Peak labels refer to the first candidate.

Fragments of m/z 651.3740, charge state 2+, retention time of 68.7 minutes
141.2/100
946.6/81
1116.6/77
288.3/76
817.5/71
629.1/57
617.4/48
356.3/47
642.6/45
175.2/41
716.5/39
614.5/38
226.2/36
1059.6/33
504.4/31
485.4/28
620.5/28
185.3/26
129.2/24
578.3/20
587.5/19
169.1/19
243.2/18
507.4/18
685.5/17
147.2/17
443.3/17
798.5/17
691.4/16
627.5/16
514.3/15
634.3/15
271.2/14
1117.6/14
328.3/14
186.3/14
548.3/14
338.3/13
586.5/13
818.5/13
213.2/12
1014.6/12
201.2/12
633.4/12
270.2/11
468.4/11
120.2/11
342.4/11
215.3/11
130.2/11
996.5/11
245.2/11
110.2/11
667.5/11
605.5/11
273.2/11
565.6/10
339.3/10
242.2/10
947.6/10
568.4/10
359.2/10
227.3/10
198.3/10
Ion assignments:
m/z 175.2: y1
m/z 215.3: a2
m/z 226.2: b2-NH3
m/z 243.2: b2
m/z 270.2: y2-H2O
m/z 271.2: y2-NH3
m/z 288.3: y2
m/z 328.3: a3
m/z 338.3: b3-H2O
m/z 356.3: b3
m/z 468.4: b4-NH3
m/z 485.4: b4
m/z 504.4: y4
m/z 568.4: b5-H2O
m/z 586.5: b5
m/z 617.4: y5
m/z 642.6: p-H2O++
m/z 667.5: b6-H2O
m/z 685.5: b6
m/z 716.5: y6
m/z 798.5: b7
m/z 817.5: y7
m/z 818.5: y7 M+1
m/z 946.6: y8
m/z 947.6: y8 M+1
m/z 1014.6: b9
m/z 1059.6: y9
m/z 1116.6: y10
m/z 1117.6: y10 M+1
Likeliest peptide: K(cam)GIETVLSELR, probability 0.70; alternatively (cam)-KGIETVLSELR, probability 0.20
Too few site-determining ions to place the modification firmly.
Precursor neutral mass: 1300.733 Da

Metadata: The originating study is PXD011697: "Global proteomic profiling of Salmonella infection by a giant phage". The sample: organism: Salmonella enterica serovar Typhimurium; material: cells; medium: M9CA medium with glucose. For digestion, trypsin was used. Instrument = Orbitrap Fusion Lumos. Fragment masses are of low resolution, good to about 0.5 m/z.